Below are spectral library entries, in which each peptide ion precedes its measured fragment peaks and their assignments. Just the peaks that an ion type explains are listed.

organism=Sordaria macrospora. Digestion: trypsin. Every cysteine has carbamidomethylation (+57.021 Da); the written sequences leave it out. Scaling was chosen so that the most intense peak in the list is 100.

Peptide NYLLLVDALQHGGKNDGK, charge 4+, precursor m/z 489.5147
m/z 147.113 (I=8) = y1
m/z 159.076 (I=10) = internal-DA-CO
m/z 187.071 (I=13) = internal-DA
m/z 187.107 (I=7) = y2-NH3
m/z 199.180 (I=61) = internal-LL-CO
m/z 204.134 (I=44) = y2
m/z 214.155 (I=4) = internal-LQ-CO
m/z 215.102 (I=10) = internal-VD
m/z 227.175 (I=33) = internal-LL
m/z 242.150 (I=7) = internal-LQ
m/z 249.160 (I=11) = internal-YL-CO
m/z 250.119 (I=69) = a2
m/z 261.086 (I=6) = b2-NH3
m/z 277.154 (I=8) = internal-YL
m/z 278.113 (I=31) = b2
m/z 286.140 (I=13) = internal-VDA
m/z 300.154 (I=12) = internal-DAL
m/z 319.160 (I=7) = y3
m/z 328.187 (I=5) = internal-LVD
m/z 363.200 (I=5) = a3
m/z 374.172 (I=11) = b3-NH3
m/z 391.197 (I=100) = b3
m/z 399.222 (I=7) = internal-LVDA
m/z 433.205 (I=6) = y4
m/z 461.727 (I=12) = y9-H2O^2
m/z 487.254 (I=7) = b4-NH3
m/z 504.281 (I=37) = b4
m/z 617.369 (I=11) = b5
m/z 618.326 (I=10) = y6
m/z 657.328 (I=8) = y7-H2O
m/z 658.318 (I=3) = y7-NH3
m/z 660.832 (I=4) = y13-H2O^2
m/z 661.332 (I=6) = y13-NH3^2
m/z 675.342 (I=60) = y7
m/z 794.386 (I=10) = y8-H2O
m/z 795.370 (I=8) = y8-NH3
m/z 812.404 (I=96) = y8
m/z 923.435 (I=44) = y9-NH3
m/z 1124.580 (I=55) = y11
m/z 1221.592 (I=32) = y12-H2O
m/z 1338.675 (I=71) = y13
m/z 1451.759 (I=39) = y14
Probability correct: 99%